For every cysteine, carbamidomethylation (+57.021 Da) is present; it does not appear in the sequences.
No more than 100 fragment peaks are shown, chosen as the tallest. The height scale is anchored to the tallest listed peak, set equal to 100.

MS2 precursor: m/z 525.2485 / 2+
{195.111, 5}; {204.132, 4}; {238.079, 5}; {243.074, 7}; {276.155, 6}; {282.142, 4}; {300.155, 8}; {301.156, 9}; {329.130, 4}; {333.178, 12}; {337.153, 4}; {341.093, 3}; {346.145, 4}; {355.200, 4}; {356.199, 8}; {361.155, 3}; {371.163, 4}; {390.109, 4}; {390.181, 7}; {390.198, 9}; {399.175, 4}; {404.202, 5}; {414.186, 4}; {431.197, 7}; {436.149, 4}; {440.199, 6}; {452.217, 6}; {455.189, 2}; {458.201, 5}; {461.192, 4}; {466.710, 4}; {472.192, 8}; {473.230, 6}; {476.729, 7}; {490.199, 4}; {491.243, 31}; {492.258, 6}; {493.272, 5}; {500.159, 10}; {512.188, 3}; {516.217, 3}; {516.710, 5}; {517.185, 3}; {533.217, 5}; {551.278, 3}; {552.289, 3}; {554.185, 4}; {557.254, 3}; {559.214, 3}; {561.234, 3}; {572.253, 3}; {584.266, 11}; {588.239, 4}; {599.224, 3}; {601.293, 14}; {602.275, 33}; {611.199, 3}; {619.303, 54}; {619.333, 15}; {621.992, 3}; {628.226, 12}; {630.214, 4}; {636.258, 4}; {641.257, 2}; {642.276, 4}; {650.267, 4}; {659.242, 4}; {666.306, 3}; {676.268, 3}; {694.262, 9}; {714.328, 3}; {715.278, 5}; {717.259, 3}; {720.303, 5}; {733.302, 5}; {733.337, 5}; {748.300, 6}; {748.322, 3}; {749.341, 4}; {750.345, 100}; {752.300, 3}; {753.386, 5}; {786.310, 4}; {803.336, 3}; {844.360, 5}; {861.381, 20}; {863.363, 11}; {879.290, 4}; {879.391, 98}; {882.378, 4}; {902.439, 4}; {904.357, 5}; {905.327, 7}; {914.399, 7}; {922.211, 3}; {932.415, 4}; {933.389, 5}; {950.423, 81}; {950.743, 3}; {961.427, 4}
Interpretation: VAEMQTGEGK (99%)
Chemical formula: C42H72N12O17S; Theoretical neutral mass: 1048.4859 Da; Backbone bonds with an ion: 8 of 9; Source protein: Protein translocase subunit SecA (secA, A0A1M5JL05); Residues: 189-198; Residues whose order the peaks leave open: G9-K10
Peak annotations:
mz,ion
204.132,y2
282.142,b3-H2O
300.155,b3
301.156,y6-H2O 2+
333.178,y3
361.155,int. MQT
390.198,y4
431.197,b4
440.199,y8 2+
466.710,y9-H2O 2+
473.230,y5-H2O
490.199,int. EMQT
491.243,y5
601.293,y6-H2O
602.275,y6-NH3
619.303,y6
750.345,y7
861.381,y8-H2O
879.391,y8
932.415,y9-H2O
933.389,y9-NH3
950.423,y9

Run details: The specimen is from Flavobacterium johnsoniae. Sample conditions: medium: CYE medium. Digestion protease: trypsin. The mass spectrometer was timsTOF Pro.